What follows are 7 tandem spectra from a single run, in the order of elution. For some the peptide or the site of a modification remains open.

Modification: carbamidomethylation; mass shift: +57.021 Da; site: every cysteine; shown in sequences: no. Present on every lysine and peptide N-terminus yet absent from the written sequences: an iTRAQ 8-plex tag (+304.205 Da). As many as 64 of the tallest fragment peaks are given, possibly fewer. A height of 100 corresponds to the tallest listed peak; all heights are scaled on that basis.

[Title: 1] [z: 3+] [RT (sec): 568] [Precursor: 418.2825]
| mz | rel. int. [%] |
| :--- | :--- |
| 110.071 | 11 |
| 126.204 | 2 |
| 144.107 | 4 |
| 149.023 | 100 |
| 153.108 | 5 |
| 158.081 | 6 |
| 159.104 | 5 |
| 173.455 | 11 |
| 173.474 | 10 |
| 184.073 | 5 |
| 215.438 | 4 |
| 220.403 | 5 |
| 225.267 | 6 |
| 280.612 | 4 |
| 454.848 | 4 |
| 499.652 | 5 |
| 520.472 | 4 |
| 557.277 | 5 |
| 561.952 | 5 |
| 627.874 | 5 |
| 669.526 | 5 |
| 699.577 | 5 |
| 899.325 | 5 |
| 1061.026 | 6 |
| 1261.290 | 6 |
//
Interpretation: no peptide assigned

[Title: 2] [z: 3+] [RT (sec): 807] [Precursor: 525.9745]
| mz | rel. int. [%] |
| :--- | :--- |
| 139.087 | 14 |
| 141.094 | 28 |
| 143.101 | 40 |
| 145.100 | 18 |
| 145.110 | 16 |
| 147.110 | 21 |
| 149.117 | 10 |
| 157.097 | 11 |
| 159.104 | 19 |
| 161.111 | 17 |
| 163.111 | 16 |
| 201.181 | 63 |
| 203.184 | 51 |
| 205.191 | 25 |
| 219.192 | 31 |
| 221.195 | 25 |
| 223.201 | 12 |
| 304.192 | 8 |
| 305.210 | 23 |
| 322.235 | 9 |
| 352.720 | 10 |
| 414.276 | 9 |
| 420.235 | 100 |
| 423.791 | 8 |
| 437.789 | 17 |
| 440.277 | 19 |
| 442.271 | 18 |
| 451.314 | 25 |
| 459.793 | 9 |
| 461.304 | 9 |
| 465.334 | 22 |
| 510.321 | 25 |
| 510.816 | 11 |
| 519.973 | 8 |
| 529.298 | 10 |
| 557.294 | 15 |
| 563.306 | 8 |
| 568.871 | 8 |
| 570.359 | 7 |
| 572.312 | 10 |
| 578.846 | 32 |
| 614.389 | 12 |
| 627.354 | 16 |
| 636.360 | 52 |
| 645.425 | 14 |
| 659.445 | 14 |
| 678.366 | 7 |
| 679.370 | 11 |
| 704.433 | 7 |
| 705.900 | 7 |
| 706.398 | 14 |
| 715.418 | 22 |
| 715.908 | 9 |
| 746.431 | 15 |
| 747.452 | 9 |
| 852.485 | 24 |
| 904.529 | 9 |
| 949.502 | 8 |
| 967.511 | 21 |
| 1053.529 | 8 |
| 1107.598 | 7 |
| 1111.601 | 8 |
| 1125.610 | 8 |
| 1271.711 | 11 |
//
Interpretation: no peptide assigned

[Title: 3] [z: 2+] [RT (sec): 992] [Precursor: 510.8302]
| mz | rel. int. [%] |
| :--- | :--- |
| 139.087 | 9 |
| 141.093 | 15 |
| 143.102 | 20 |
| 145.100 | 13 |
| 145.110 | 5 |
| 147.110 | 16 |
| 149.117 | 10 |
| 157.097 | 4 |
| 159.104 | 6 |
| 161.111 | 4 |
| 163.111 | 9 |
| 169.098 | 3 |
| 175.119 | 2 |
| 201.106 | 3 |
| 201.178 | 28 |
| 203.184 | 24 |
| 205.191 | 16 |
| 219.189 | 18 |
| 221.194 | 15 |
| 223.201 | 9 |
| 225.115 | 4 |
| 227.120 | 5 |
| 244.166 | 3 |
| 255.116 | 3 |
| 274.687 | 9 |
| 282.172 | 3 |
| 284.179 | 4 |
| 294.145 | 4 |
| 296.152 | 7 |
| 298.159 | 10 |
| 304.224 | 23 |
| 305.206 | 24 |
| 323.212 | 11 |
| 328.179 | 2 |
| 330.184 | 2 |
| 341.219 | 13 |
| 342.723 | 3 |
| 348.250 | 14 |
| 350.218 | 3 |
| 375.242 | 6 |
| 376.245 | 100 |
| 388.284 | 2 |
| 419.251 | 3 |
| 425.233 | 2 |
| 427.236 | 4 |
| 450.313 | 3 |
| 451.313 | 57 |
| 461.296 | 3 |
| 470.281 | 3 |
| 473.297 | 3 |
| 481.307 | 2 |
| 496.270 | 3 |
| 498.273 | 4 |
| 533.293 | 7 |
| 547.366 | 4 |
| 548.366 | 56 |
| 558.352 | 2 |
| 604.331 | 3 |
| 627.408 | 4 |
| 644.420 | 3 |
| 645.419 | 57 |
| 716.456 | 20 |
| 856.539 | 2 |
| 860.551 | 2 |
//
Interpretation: no reliable match

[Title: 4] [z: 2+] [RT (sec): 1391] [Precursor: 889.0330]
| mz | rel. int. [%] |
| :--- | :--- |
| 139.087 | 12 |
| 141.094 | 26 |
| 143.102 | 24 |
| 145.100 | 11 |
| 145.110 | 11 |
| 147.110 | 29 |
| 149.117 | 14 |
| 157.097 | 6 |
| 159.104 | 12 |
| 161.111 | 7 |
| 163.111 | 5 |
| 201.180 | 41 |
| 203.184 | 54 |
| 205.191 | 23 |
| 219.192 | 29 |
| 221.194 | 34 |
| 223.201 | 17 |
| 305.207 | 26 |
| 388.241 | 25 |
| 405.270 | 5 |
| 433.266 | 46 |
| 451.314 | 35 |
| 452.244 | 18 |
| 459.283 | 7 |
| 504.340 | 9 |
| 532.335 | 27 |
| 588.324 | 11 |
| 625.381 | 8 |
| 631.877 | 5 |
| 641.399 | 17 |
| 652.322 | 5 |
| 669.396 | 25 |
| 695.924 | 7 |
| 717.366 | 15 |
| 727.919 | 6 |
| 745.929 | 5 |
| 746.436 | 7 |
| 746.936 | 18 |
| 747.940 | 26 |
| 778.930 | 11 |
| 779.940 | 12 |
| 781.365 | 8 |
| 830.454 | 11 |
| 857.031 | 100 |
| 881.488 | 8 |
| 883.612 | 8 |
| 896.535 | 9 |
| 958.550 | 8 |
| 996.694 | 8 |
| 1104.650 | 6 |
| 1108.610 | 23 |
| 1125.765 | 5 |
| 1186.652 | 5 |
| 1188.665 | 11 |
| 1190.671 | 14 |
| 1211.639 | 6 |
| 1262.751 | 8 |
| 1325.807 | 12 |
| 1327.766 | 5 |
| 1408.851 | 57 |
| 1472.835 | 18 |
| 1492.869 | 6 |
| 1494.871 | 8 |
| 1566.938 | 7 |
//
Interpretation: SMEEIKK
How sure: 30%
Fragment ions:
- 451.31: y1
- 883.61: y2
- 996.69: y3
- 652.32: b3
- 781.37: b4
- 305.21: intact tag

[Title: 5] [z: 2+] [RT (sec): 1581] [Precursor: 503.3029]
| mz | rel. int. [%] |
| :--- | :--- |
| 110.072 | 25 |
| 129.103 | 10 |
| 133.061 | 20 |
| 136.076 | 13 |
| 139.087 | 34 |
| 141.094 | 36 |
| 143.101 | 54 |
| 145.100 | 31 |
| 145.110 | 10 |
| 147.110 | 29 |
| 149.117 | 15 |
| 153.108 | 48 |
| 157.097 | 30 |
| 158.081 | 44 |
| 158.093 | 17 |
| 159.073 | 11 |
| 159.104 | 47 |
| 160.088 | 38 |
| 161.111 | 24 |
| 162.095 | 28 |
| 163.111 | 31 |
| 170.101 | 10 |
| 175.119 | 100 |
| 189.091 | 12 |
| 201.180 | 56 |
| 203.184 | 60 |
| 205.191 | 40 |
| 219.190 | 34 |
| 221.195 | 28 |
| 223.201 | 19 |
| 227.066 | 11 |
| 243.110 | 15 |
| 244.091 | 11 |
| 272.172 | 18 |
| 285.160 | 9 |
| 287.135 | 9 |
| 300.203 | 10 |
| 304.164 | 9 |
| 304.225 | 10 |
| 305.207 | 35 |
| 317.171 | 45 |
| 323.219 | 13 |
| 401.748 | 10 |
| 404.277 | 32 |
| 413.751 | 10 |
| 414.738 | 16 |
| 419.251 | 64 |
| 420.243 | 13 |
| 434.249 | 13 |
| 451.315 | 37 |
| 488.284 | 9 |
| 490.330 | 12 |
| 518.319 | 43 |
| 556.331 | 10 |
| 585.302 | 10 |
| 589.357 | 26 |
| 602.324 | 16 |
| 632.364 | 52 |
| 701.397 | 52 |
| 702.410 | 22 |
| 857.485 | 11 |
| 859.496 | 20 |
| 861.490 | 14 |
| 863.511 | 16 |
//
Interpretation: GGVALER
How sure: 75%
Fragment ions:
- 175.12: y1
- 304.16: y2
- 488.28: y4
- 419.25: b2
- 518.32: b3
- 589.36: b4
- 158.09: y1-NH3
- 287.14: y2-NH3
- 490.33: a3

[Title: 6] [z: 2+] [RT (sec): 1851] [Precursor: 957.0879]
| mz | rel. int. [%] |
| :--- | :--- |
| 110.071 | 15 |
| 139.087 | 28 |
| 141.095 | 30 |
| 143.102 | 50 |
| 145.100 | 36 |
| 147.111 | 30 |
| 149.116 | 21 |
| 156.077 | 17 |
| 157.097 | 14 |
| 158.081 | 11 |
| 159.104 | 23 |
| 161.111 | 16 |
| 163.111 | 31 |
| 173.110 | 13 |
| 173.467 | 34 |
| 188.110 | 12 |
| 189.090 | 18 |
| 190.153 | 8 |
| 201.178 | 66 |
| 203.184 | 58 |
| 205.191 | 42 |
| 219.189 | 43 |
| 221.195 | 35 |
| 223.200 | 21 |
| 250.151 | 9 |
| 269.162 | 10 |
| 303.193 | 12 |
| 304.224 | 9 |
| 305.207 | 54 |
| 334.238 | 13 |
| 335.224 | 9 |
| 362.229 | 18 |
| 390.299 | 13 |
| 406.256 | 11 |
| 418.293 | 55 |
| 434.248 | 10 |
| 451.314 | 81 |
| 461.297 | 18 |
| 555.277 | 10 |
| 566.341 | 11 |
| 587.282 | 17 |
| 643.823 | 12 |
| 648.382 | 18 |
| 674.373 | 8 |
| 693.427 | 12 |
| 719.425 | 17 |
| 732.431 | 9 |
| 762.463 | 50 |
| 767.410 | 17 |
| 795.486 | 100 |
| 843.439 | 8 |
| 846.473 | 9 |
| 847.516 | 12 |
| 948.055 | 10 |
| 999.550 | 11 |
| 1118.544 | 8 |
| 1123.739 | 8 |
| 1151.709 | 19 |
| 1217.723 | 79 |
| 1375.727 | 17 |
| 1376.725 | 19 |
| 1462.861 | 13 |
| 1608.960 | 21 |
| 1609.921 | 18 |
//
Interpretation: LTEAKPVDK
How sure: 85%
Fragment ions:
- 451.31: y1
- 566.34: y2
- 762.46: y4
- 418.29: b1
- 648.38: b3
- 719.43: b4
- 1151.71: b5
- 1462.86: b8
- 390.30: a1

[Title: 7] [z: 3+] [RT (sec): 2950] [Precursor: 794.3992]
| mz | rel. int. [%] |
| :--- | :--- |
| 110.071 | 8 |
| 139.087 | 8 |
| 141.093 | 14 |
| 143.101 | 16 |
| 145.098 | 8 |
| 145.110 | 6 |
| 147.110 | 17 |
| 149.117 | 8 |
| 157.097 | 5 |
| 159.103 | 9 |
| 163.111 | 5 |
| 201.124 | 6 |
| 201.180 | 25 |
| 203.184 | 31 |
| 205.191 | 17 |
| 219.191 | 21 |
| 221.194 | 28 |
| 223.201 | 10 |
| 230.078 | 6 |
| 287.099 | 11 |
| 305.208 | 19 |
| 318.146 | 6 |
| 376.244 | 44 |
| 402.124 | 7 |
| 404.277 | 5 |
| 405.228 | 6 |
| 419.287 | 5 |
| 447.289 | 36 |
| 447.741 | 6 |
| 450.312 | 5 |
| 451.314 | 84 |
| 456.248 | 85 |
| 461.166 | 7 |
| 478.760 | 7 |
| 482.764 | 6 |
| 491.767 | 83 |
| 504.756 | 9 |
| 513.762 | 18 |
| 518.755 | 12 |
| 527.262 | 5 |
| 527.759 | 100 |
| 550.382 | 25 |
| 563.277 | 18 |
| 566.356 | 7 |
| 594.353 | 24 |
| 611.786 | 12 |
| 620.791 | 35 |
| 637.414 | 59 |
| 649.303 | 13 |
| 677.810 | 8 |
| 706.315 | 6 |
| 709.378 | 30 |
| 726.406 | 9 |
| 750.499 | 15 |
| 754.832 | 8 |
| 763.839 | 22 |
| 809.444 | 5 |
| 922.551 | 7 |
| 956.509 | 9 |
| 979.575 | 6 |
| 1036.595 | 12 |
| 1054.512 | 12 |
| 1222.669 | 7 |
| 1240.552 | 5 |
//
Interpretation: unknown

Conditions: Species: Sus scrofa domesticus. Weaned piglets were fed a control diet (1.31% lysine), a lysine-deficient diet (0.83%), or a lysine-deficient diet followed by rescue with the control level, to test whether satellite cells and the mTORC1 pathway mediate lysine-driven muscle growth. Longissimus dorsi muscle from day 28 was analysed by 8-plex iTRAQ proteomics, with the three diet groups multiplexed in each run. Muscle lysed in SDS/urea buffer with PMSF, reduced with TCEP, alkylated with iodoacetamide, trypsin digested, iTRAQ 8-plex labelled, pooled and fractionated; nano-LC-MS/MS on an Orbitrap instrument. Experimental condition: run type: fraction series; strain: Duroc x Landrace x Large White crossbred; material: longissimus dorsi skeletal muscle; multiplexed diets: control (1.31% lysine), lysine deficiency (0.83% lysine), lysine rescue, pooled reference; fraction: 10. Digestion protease: trypsin. These are HCD spectra acquired on Orbitrap Fusion.